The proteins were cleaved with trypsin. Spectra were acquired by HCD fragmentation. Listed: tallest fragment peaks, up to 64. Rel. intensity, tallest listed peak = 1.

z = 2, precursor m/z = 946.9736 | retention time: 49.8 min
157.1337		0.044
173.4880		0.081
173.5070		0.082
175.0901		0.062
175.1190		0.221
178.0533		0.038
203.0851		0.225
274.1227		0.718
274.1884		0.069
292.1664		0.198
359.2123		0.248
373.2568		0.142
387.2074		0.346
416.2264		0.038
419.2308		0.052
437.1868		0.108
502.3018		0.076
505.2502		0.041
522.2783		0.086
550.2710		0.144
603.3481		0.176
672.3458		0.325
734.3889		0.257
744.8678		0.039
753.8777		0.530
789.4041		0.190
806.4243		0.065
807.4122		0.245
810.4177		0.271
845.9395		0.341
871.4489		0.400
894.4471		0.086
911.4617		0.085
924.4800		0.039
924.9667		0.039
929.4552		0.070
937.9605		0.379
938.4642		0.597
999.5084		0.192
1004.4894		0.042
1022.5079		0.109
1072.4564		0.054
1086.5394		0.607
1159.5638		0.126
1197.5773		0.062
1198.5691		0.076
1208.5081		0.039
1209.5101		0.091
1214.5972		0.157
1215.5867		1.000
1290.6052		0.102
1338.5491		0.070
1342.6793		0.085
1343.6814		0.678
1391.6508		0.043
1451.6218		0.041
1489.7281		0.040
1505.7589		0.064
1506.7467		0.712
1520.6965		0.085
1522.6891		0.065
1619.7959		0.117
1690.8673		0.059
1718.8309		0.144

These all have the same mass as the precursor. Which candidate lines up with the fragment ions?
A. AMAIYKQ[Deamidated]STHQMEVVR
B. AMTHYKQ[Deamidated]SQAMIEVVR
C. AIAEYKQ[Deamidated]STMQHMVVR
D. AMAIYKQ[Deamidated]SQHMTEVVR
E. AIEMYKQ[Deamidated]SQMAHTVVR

It is D, AMAIYKQ[Deamidated]SQHMTEVVR. Matches (b and y ions) = 25 for A, 11 for B, 6 for C, 30 for D and 6 for E.

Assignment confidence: 99%
Assigned peaks: 175.09 -> a2, 175.12 -> y1, 203.09 -> b2, 274.12 -> b3, 274.19 -> y2, 292.17 -> int YK, 359.21 -> a4, 373.26 -> y3, 387.21 -> b4, 502.30 -> y4, 522.28 -> a5, 550.27 -> b5, 603.35 -> y5, 672.35 -> y11++, 734.39 -> y6, 744.87 -> y12-H2O++, 753.88 -> y12++, 789.40 -> b7-H2O, 807.41 -> b7, 810.42 -> y13++, 845.94 -> y14++, 871.45 -> y7, 894.45 -> b8, 911.46 -> y15++, 937.96 -> precursor-H2O++, 938.46 -> precursor-NH3++, 999.51 -> y8, 1004.49 -> b9-H2O, 1022.51 -> b9, 1086.54 -> y9, 1159.56 -> b10, 1197.58 -> y10-H2O, 1198.57 -> y10-NH3, 1215.59 -> y10, 1290.61 -> b11, 1343.68 -> y11, 1391.65 -> b12, 1489.73 -> y12-NH3, 1506.75 -> y12, 1520.70 -> b13, 1690.87 -> y14, 1718.83 -> b15